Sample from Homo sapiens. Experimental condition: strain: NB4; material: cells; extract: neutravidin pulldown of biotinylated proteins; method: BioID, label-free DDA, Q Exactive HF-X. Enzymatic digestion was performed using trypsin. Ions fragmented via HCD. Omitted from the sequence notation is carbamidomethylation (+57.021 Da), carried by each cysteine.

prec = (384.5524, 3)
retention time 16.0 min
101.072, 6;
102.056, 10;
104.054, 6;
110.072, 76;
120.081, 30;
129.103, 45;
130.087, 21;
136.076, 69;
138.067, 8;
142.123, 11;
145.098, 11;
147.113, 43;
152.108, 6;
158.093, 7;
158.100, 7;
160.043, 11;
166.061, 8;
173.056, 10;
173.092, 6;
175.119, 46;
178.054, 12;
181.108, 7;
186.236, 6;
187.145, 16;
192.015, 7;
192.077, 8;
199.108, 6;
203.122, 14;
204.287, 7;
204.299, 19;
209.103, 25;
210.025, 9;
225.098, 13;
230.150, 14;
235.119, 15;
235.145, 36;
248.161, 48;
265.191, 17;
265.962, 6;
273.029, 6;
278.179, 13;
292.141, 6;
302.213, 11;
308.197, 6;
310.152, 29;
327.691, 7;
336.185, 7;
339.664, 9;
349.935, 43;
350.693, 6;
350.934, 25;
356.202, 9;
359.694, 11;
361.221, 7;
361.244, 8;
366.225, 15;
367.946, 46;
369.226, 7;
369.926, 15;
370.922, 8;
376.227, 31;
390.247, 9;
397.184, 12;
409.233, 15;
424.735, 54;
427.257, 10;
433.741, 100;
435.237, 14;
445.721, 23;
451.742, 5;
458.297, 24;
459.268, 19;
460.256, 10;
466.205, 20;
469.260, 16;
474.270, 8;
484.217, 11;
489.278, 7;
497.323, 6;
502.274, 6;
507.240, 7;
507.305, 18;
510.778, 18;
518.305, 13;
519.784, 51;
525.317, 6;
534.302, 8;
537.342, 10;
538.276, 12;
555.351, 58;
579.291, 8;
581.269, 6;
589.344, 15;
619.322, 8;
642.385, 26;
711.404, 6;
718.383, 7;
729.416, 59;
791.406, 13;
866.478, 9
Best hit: ITAHSSPPLTK
ID confidence: high, 99%
Modified residues: none; Calculated mass: 1150.6346 Da; Bond coverage: 10 of 10; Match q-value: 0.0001; Protein match: Probable JmjC domain-containing histone demethylation protein 2C (JMJD1C, Q15652); Location: 938-948; Stretches of unproven order: none
Fragment assignments:
* 110.072 = Imm-H
* 129.103 = y1-H2O
* 130.087 = y1-NH3
* 145.098 = internal-TA-CO
* 147.113 = y1
* 173.092 = internal-TA
* 181.108 = internal-AH-CO
* 187.145 = a2
* 209.103 = internal-AH
* 225.098 = internal-HS
* 230.150 = y2-H2O
* 248.161 = y2
* 278.179 = y5²⁺
* 292.141 = internal-TAH-H2O
* 308.197 = internal-PPL
* 310.152 = internal-TAH
* 356.202 = y7-H2O²⁺
* 361.244 = y3
* 397.184 = internal-TAHS
* 424.735 = y8-H2O²⁺
* 433.741 = y8²⁺
* 458.297 = y4
* 460.256 = y9-H2O²⁺
* 469.260 = y9²⁺
* 510.778 = y10-H2O²⁺
* 519.784 = y10²⁺
* 537.342 = y5-H2O
* 555.351 = y5
* 579.291 = b6-H2O
* 642.385 = y6
* 711.404 = y7-H2O
* 729.416 = y7
* 791.406 = b8
* 866.478 = y8